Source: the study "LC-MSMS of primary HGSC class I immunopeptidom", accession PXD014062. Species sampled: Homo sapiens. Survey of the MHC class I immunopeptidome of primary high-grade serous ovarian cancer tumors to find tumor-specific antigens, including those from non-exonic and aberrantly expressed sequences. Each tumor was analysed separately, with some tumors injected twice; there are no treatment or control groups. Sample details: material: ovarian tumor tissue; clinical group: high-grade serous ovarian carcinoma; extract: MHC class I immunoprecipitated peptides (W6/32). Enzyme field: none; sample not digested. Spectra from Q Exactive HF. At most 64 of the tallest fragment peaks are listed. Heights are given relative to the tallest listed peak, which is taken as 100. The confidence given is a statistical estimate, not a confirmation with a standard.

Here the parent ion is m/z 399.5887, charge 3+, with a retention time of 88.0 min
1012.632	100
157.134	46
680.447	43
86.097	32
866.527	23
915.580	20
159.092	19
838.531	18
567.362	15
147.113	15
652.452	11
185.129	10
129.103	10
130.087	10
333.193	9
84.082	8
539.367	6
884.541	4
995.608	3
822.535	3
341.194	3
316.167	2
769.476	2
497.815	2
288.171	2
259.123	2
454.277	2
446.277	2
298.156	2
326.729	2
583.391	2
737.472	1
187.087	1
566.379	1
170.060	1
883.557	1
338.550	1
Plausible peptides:
#1 ALPSRILLWK (confident)
Modified residues: none
Elemental formula: C58H97N15O12
Monoisotopic mass: 1195.7441 Da
Precursor mass error: +0.1 ppm
Bond coverage: 5 of 9
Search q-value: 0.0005
Source protein: Matrix remodeling-associated protein 8 (MXRA8, Q9BRK3)
Location: 2-11
Protein's organism: Homo sapiens
Observed mass: 1195.744 Da
Stretches of unproven order: A1-L2, S4-L7
Annotated peaks:
1012.632	100 = y8
157.134	46 = a2
680.447	43 = int. PSRILL
86.097	32 = L/I immonium
866.527	23 = ?
915.580	20 = y7
159.092	19 = W immonium
838.531	18 = ?
567.362	15 = int. PSRIL
147.113	15 = y1
652.452	11 = ?
185.129	10 = b2
129.103	10 = y1-H2O
130.087	10 = y1-NH3
333.193	9 = y2
84.082	8 = K-NH3 immonium
539.367	6 = ?
884.541	4 = ?
995.608	3 = y8-NH3
822.535	3 = ?
341.194	3 = int. PSR
316.167	2 = y2-NH3
769.476	2 = ?
497.815	2 = y8-H2O++
288.171	2 = ?
259.123	2 = ?
454.277	2 = int. LPSR
446.277	2 = y3
298.156	2 = ?
326.729	2 = ?
583.391	2 = ?
737.472	1 = ?
187.087	1 = ?
566.379	1 = ?
170.060	1 = ?
883.557	1 = ?
338.550	1 = ?